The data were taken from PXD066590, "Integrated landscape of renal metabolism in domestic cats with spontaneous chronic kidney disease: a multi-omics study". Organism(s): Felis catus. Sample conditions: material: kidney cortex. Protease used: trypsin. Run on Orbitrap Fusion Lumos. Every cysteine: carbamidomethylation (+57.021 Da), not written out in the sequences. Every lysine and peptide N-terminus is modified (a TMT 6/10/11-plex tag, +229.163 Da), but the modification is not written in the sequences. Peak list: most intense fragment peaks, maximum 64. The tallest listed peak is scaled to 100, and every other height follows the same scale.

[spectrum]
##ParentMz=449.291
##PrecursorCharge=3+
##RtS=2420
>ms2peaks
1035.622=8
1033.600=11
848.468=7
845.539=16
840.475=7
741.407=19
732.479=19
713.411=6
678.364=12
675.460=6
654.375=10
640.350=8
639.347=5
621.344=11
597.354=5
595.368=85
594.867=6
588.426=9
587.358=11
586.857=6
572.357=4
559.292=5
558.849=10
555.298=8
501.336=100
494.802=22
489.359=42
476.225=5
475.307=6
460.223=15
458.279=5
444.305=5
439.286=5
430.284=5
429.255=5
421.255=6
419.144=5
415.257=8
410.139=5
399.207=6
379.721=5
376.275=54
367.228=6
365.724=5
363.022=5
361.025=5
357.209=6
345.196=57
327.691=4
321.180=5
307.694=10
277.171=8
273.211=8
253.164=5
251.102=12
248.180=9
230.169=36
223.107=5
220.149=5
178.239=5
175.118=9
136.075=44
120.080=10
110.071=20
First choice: DLRGSVLK, firm
Mods: only the fixed ones
Elemental formula: C54[13C]8H110N14[15N]2O16
Calculated monoisotopic mass: 1344.8495 Da
Intensity explained: 46%
Bonds covered: 7 of 7
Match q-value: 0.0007
Protein match: Sulfotransferase (LOC101091113, A0ABI7XJ22)
Position in protein: 208-215
Organism: Felis catus
Order not fixed by the main ion series: none
Matched peaks:
intact tag 230.169
b3++ 307.694
b4-NH3++ 327.691
b1 345.196
y1 376.275
b5++ 379.721
b6++ 429.255
a2 430.284
b2 458.279
y2 489.359
y7++ 501.336
y3 588.426
b3-NH3 597.354
b4-NH3 654.375
y4 675.460
y5 732.479
b5-NH3 741.407
b6-NH3 840.475
Likely also present: IYDGLGVHSR/3 at m/z 449.25, with y1 175.118, y3 399.207, y5 555.298, b3 621.344, b4 678.364, b6 848.468